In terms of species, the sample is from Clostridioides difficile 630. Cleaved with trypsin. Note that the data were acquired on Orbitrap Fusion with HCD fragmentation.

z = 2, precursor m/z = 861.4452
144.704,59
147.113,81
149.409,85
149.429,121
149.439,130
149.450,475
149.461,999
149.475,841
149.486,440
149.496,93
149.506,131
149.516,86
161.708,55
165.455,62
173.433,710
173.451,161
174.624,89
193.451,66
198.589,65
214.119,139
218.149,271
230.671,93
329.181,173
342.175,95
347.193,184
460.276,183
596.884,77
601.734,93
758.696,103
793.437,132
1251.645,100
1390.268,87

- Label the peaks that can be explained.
    147.113 y(1)
  218.149 y(2)
  347.193 y(3)
  460.276 y(4)
  793.437 y(7)
  1251.645 y(11)
  214.119 b(2)
  342.175 b(3)
  329.181 y(3)-H2O

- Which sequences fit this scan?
  VNQEDTNKYGIIEAK
Match probability: 90%
Alternative assignments: none found